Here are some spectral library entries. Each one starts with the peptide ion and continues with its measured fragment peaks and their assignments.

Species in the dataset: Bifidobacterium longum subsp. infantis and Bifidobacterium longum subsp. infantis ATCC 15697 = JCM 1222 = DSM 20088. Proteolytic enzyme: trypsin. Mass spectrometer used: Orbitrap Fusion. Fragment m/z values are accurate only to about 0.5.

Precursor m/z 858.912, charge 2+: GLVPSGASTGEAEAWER
490.26	3	y3+
561.31	3	y4+
582.39	2	b7+
669.37	1	b8+
690.39	2	y5+
706.41	2	?
715.33	5	y14-H2O++
715.84	2	?
724.38	100	y14++
724.84	59	?
725.34	13	?
752.46	1	b9-H2O+
761.42	3	y6+
770.38	2	?
773.85	9	y15++
774.39	5	?
774.96	2	?
840.94	2	?
890.46	1	y7+
947.47	5	y8+
948.46	1	y8+ iso1
956.49	2	b11+
1048.49	3	y9+
1049.52	2	y9+ iso1
1135.54	7	y10+
1136.49	2	y10+ iso1
1156.61	3	b13+
1206.64	2	?
1227.69	2	?
1263.63	2	?
1350.66	1	?
1413.76	1	b15+
1447.70	13	y14+
1448.71	7	y14+ iso1
1449.72	2	?
Estimated confidence: very high

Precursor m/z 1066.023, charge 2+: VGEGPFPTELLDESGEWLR
413.25	3	?
474.37	9	y3+
484.30	4	?
512.31	2	?
541.36	3	?
559.35	3	a6+
569.37	10	b6-H2O+
570.36	3	?
587.41	9	b6+
588.33	3	b6+ iso1
603.42	2	y4+
660.44	11	y5+
661.41	3	y5+ iso1
747.50	20	y6+
748.46	7	y6+ iso1
767.51	3	b8-H2O+
773.01	9	y13++
773.49	7	?
773.96	2	?
785.51	3	b8+
794.64	3	?
858.50	3	y7-H2O+
876.53	26	y7+
877.55	8	y7+ iso1
878.53	3	?
895.02	11	y15++
895.51	9	?
896.00	5	?
896.55	5	?
897.48	3	?
914.55	8	b9+
915.05	2	?
915.53	3	?
923.51	27	y16++
924.01	28	?
924.53	9	?
925.01	2	?
941.48	3	?
988.06	6	y17++
988.55	8	?
989.02	2	?
991.56	35	y8+
992.51	17	y8+ iso1
993.55	3	?
1009.57	4	b10-H2O+
1016.58	8	y18++
1017.08	7	?
1017.57	3	?
1027.62	8	b10+
1028.56	5	b10+ iso1
1029.56	3	?
1041.94	3	?
1048.09	3	?
1048.60	4	?
1057.13	3	precursor-H2O++
1104.64	26	y9+
1105.60	15	y9+ iso1
1106.65	4	?
1111.77	3	?
1112.72	2	?
1122.65	4	b11-H2O+
1123.73	3	b11-H2O+ iso1
1140.70	10	b11+
1141.66	5	b11+ iso1
1142.59	2	?
1213.87	2	?
1217.72	25	y10+
1218.71	15	y10+ iso1
1219.70	4	?
1255.72	14	b12+
1256.73	8	b12+ iso1
1346.77	15	y11+
1347.76	8	y11+ iso1
1348.79	3	?
1366.72	3	b13-H2O+
1367.74	3	?
1384.73	6	b13+
1385.71	3	b13+ iso1
1447.82	8	y12+
1448.72	3	y12+ iso1
1453.74	2	b14-H2O+
1471.79	3	b14+
1526.82	5	y13-H2O+
1527.81	4	?
1528.90	2	?
1529.83	5	?
1530.92	8	?
1531.90	4	?
1544.86	100	y13+
1545.82	78	y13+ iso1
1546.82	21	?
1547.74	4	?
1657.85	5	b16+
1658.84	4	b16+ iso1
1691.90	3	y14+
1692.90	3	y14+ iso1
1788.90	3	y15+
1789.94	2	y15+ iso1
1956.98	4	b18+
1957.96	3	?
Estimated confidence: very high

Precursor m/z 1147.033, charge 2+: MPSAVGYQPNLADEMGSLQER
355.30	1	?
387.30	1	?
432.31	3	y3+
458.35	3	a5+
468.33	1	?
486.33	4	b5+
487.34	1	b5+ iso1
543.36	2	?
545.42	2	y4+
557.37	1	?
575.39	2	?
630.43	2	?
632.44	2	y5+
654.35	1	?
678.42	2	?
688.42	3	b7-H2O+
689.45	9	y6+
690.46	2	y6+ iso1
703.47	3	?
706.47	5	b7+
707.45	1	b7+ iso1
723.45	2	?
758.48	3	?
785.49	1	?
806.46	1	?
816.52	8	b8-H2O+
817.46	4	?
820.54	7	y7+
821.52	2	y7+ iso1
834.50	22	b8+
835.46	8	b8+ iso1
836.50	1	?
904.53	1	?
931.54	2	?
949.59	15	y8+
950.53	6	y8+ iso1
951.49	1	?
954.05	3	y17++
954.55	3	?
989.57	2	y18++
990.10	2	?
1024.57	1	?
1028.59	1	?
1033.11	1	?
1033.58	1	?
1045.57	1	b10+
1046.57	2	?
1064.57	11	y9+
1065.60	5	y9+ iso1
1066.56	1	?
1081.61	4	y20++
1082.11	4	?
1082.62	1	?
1129.61	1	?
1135.62	7	y10+
1136.66	3	y10+ iso1
1158.70	1	b11+
1212.68	1	?
1229.72	3	b12+
1230.73	2	?
1248.71	5	y11+
1249.74	2	y11+ iso1
1344.74	7	?
1345.74	4	?
1346.79	1	?
1362.77	3	y12+
1363.73	2	y12+ iso1
1441.78	2	?
1442.80	3	y13-NH3+
1443.72	2	y13-NH3+ iso1
1459.80	100	y13+
1460.73	66	y13+ iso1
1461.36	2	?
1461.79	17	?
1462.77	3	?
1473.73	2	b14+
1474.78	1	b14+ iso1
1569.79	3	y14-H2O+
1570.83	13	y14-NH3+
1571.82	9	y14-NH3+ iso1
1572.79	3	?
1587.81	16	y14+
1588.81	10	y14+ iso1
1589.84	3	?
1604.80	3	b15+
1605.73	2	b15+ iso1
1750.90	6	y15+
1751.89	5	y15+ iso1
1752.82	2	?
1790.89	2	?
1791.92	1	?
1807.93	24	y16+
1808.91	19	y16+ iso1
1809.90	6	?
1861.91	2	b18+
1862.87	1	b18+ iso1
1906.93	3	y17+
1907.94	3	y17+ iso1
1908.95	1	?
1990.81	1	?
Estimated confidence: very high